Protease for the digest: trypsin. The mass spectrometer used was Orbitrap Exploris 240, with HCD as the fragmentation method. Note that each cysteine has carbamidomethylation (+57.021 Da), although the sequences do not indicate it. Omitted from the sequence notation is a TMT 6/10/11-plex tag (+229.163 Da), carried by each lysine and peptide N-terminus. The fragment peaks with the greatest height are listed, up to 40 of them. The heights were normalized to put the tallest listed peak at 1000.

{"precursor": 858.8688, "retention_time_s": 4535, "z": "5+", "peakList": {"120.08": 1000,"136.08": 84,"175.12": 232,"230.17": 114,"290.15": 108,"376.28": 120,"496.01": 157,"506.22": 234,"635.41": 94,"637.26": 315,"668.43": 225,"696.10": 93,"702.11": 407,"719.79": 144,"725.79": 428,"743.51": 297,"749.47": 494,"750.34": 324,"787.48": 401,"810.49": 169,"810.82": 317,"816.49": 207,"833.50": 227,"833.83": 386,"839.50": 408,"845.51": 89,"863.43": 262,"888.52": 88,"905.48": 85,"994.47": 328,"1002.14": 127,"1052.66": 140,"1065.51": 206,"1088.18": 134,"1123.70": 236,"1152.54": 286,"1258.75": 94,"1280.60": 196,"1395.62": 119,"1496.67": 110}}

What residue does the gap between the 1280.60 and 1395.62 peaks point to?
Subtraction gives 115.02, which matches the residue mass of aspartate (D) (115.03).

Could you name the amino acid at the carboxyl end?
R, that is, arginine.

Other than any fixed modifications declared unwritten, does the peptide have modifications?
None to report.

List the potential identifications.
LKPAFIKPYGTVTAANSSFLTDGASAMLIMSEDR
Match probability: 0.99
Other contenders: none close

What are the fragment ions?
120.08,immonium F
749.47,b15^3
725.79,b14^3
702.11,b13^3
787.48,b16^3
994.47,y8
750.34,y6
637.26,y5
743.51,b7^2
1152.54,y10
863.43,y7
1123.70,b15^2
506.22,y4
175.12,y1
668.43,b12^3
816.49,b17^3
1065.51,y9
1280.60,y12
496.01,b7^3
1052.66,b13^2
1088.18,b14^2
1002.14,b12^2
1395.62,y13
230.17,whole tag
1496.67,y14
290.15,y2
635.41,b11^3
1258.75,b18-18^2
845.51,b18^3
136.08,immonium Y